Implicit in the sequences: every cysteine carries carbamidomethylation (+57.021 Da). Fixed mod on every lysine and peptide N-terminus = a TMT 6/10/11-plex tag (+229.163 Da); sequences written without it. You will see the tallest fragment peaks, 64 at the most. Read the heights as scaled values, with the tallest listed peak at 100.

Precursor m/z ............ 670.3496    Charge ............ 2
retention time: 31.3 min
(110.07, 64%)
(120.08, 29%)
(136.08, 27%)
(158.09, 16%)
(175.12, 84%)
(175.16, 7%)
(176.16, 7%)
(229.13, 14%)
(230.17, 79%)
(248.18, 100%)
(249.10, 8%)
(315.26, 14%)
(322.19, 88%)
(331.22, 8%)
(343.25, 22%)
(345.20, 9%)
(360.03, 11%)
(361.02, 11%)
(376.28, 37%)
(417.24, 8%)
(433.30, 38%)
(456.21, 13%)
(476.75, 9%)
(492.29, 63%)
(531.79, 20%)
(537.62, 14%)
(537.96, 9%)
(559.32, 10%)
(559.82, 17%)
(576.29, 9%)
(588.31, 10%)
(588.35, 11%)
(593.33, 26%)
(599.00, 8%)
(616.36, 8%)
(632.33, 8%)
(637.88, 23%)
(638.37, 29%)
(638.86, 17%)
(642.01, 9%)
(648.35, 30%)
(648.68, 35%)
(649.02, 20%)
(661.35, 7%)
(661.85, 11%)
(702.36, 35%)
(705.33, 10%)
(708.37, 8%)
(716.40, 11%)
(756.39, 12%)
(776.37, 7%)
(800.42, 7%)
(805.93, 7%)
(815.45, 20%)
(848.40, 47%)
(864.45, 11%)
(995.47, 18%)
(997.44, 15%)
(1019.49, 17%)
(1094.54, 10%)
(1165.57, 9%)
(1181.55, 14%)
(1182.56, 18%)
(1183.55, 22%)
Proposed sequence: LCETDFVAR
Probability correct: 99%
Modified residues: only the fixed ones
Elemental formula: C55[13C]4H95N14[15N]O18S
Monoisotopic mass: 1338.6805 Da
Error: +3.1 ppm
Taxon: Oceanidesulfovibrio marinus
Termini: one end was not made by the enzyme
Ion assignments: {"immonium F": 120.08, "y1-NH3": 158.09, "y1": 175.12, "y2-NH3": 229.13, "cleaved tag": 230.17, "a1": 315.26, "b1": 343.25, "y4": 492.29, "b3": 632.33, "p-H2O 2+": 661.35, "p-H2O 2+ isotope": 661.85, "y6": 708.37, "b5": 848.40, "b6": 995.47, "y8": 997.44, "b7": 1094.54, "b8": 1165.57}

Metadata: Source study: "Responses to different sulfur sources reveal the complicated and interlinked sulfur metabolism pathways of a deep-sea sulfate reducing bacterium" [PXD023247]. Sample: Oceanidesulfovibrio marinus. Conditions of this sample: run type: fraction series; strain: CS1; material: cells. Enzyme used for proteolysis: trypsin. These are HCD spectra acquired on Q Exactive Plus.